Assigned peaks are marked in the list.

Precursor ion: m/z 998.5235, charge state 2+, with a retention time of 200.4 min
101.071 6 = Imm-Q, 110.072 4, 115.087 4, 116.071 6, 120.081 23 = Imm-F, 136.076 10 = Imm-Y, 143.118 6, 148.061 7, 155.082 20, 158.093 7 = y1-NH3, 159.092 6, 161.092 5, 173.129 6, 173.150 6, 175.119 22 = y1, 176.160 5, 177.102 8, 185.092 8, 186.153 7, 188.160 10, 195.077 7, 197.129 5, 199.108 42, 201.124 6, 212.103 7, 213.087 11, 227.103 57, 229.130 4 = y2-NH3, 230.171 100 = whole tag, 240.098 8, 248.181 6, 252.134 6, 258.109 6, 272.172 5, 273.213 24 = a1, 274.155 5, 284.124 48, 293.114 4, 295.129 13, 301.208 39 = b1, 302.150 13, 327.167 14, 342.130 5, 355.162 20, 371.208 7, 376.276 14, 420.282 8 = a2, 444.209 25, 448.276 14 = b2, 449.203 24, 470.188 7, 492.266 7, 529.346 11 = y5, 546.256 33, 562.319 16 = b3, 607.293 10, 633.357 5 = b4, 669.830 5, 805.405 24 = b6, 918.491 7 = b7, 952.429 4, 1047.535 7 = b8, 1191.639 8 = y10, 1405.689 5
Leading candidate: [TMT6plex]-AFNAGDIEQYEALVAR
Estimated confidence: confident, 99%
Next best: none
Modified residues: a TMT 6/10/11-plex tag on the N-terminus
Explained intensity: 39%
Bond coverage: 9 of 15
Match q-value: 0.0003
Protein match: PCI domain-containing protein (EMIHUDRAFT_442322, R1D660)
Protein positions: 243-258
Neutral mass: 1995.032 Da

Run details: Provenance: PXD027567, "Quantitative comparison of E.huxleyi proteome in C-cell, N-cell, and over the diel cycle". The sample under study is from Emiliania huxleyi. Peptides were produced with trypsin as the protease. Note that the data were acquired on Q Exactive HF with HCD fragmentation.